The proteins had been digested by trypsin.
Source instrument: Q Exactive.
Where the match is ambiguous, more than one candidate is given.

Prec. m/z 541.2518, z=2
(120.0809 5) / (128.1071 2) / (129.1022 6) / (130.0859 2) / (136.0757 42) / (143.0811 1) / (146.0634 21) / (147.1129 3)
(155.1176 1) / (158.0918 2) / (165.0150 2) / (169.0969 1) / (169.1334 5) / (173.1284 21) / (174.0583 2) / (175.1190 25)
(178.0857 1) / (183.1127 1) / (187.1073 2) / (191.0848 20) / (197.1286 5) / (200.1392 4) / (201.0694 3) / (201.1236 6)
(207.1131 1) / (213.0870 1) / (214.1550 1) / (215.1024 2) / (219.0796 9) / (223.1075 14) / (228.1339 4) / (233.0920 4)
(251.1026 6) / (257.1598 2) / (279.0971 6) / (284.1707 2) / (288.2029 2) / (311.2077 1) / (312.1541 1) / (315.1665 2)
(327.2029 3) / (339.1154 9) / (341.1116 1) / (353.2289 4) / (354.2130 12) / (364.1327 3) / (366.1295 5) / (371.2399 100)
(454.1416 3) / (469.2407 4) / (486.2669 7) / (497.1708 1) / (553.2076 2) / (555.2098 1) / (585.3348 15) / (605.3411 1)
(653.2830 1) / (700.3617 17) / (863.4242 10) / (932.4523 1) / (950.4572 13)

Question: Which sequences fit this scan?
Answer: MSYDVDPVR
Match probability: 0.99

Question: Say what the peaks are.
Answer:
ion	m/z
y1	175.1190
y3	371.2399
y4	486.2669
y5	585.3348
y6	700.3617
y7	863.4242
y8	950.4572
b2	219.0796
b4	497.1708
y1-NH3	158.0918
y2-NH3	257.1598
y3-H2O	353.2289
y3-NH3	354.2130
y4-NH3	469.2407
y8-H2O	932.4523
b2-H2O	201.0694
b3-H2O	364.1327
a2	191.0848
int PV-CO	169.1334
int DV-CO	187.1073
int PV	197.1286
int DP	213.0870
int DV	215.1024
int SY-CO	223.1075
int SY-H2O	233.0920
int SY	251.1026
int YD	279.0971
int VDP	312.1541
int SYD	366.1295
imm. Y	136.0757

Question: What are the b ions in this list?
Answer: b2 and b4.

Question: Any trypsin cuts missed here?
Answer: No missed sites.